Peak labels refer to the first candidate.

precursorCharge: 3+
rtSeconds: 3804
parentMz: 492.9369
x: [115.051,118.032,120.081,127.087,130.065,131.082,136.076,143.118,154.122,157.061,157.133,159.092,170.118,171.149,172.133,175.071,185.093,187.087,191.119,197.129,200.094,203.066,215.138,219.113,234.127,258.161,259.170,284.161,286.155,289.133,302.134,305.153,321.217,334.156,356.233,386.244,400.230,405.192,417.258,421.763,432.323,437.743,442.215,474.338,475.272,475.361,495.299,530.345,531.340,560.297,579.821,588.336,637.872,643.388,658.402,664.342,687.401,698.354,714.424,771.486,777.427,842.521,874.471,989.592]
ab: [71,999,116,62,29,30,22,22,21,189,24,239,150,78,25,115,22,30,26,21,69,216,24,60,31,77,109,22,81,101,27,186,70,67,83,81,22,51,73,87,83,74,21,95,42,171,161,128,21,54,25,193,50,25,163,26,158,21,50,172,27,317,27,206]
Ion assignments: 417.258 [y3] | 530.345 [y4] | 658.402 [y5] | 771.486 [y6] | 386.244 [y6 2+] | 842.521 [y7] | 421.763 [y7 2+] | 989.592 [y8] | 495.299 [y8 2+] | 588.336 [y9 2+] | 637.872 [y10 2+] | 203.066 [b2] | 302.134 [b3] | 400.230 [y3-NH3] | 579.821 [y9-NH3 2+] | 175.071 [a2] | 405.192 [internal WFA] | 120.081 [immonium F] | 159.092 [immonium W]
Candidate: SDVWFALQLNRK
Estimated confidence: high, 99%
Calculated mass: 1475.7885 Da
Error: +0.3 ppm
Explained intensity: 40%
Source protein: Histone-lysine N-methyltransferase EHMT2 (EHMT2, Q96KQ7)
Protein's organism: Homo sapiens
Order not shown by the fragments: S1-D2, N10-K12

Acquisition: Species: Homo sapiens. Sample details: strain: U2OS; treatment: untreated; time: 0 h; extract: His10-SUMO-2 conjugate purification (denaturing). The proteins underwent trypsin digestion. For these spectra the fragmentation method was HCD.